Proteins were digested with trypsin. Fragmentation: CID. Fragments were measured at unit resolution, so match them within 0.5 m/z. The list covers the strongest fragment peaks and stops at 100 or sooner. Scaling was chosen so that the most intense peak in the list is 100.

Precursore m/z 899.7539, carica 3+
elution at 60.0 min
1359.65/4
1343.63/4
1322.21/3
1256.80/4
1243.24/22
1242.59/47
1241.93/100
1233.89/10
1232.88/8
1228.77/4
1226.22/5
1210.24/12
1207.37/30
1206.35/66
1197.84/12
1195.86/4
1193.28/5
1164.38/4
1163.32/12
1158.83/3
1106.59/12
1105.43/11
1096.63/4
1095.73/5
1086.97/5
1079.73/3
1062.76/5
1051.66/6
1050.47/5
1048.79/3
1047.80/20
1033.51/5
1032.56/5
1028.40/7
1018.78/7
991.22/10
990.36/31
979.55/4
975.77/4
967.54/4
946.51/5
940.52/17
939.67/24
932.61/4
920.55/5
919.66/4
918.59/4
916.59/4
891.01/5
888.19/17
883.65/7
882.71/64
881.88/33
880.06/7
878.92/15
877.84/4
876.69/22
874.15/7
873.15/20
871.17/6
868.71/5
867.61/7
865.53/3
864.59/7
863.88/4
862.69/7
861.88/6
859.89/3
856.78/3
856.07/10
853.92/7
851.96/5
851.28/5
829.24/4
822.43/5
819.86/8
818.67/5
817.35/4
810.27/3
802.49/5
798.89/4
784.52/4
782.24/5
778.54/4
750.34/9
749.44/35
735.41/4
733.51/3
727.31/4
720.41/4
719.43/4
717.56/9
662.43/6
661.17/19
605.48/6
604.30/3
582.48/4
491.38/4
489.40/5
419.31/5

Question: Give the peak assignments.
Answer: y4 = 491.38, b6 = 604.30, y12^2 = 661.17, y13^2 = 717.56, y17^2 = 939.67, y18^2 = 990.36, y19^2 = 1047.80, y20^2 = 1105.43, y22^2 = 1206.35, y23^2 = 1241.93

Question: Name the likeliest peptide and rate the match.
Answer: SQASDDDTPM[Oxidation]AELPKLTTFAANETK
How sure: confident, 99%
Close rivals: none in contention

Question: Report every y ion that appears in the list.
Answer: y4, y12, y13, y17, y18, y19, y20, y22 and y23.

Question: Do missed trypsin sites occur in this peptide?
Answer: The missed-cleavage count is 1, with no cut after K15.